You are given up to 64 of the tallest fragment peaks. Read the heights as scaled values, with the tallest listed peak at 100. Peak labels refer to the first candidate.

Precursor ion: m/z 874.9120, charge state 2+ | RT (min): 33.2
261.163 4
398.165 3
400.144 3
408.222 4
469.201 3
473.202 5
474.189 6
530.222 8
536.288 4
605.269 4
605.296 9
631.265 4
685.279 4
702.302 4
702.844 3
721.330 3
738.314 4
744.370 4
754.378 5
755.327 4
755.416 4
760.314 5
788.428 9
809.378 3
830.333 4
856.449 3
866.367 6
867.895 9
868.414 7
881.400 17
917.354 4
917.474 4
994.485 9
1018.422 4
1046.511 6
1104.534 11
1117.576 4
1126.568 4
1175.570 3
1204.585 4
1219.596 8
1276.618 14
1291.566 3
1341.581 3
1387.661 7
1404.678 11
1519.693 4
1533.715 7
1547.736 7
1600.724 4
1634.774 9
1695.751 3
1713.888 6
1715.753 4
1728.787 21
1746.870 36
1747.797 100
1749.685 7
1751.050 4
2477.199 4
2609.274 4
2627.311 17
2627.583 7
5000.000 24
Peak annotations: 408.222 [y3] | 473.202 [b4] | 530.222 [b5] | 536.288 [y4] | 702.844 [y12(2+)] | 738.314 [b7-17] | 755.327 [b7] | 809.378 [y14-17(2+)] | 868.414 [b8] | 881.400 [y7] | 994.485 [y8] | 1104.534 [y9-18] | 1219.596 [y10] | 1276.618 [y11] | 1341.581 [b12] | 1387.661 [y12-17] | 1404.678 [y12] | 1533.715 [y13] | 1634.774 [y14]
Assignment: NTEQGPQISEEQFNK 99%
Modifications: none; Error: +4.7 ppm; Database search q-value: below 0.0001; Observed mass: 1747.809 Da

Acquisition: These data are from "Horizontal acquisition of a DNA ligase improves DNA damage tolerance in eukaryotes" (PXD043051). The sample analysed here came from Adineta vaga. Enzyme: trypsin. The experiment used timsTOF Pro as its mass spectrometer.